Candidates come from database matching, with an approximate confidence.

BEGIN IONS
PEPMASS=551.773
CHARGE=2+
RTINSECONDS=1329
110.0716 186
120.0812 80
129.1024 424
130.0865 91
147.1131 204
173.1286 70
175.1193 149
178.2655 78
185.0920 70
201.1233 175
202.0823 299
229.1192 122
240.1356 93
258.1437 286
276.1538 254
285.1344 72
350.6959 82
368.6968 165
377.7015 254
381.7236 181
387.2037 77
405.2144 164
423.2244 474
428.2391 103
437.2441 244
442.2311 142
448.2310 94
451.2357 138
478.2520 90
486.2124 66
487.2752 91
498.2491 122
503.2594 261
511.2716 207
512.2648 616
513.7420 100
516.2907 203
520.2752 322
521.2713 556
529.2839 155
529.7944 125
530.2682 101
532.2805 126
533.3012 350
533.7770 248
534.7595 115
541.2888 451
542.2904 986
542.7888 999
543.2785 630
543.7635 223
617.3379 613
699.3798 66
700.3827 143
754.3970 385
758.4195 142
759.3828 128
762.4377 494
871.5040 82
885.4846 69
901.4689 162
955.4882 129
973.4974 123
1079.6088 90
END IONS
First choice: SNFHTQVNR
Assignment confidence: near certain, 99%
Molecular formula: C46H71N17O15
Monoisotopic mass: 1101.5316 Da
Share of listed intensity explained: 20%
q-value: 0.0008
Protein's organism: Homo sapiens
Stretches of unproven order: S1-N2, Q6-N8
Explained peaks: y1 at 175.12, y4 at 516.29, y5 at 617.34, y6 at 754.40, y6++ at 377.70, y7 at 901.47, y7++ at 451.24, b2 at 202.08, b4 at 486.21, y6-H2O++ at 368.70, y7-H2O++ at 442.23, immonium H at 110.07, immonium F at 120.08

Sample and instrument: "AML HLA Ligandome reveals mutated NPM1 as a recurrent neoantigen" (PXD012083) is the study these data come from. Sampled organism(s): Homo sapiens. Protease: none. The data were collected using HCD fragmentation.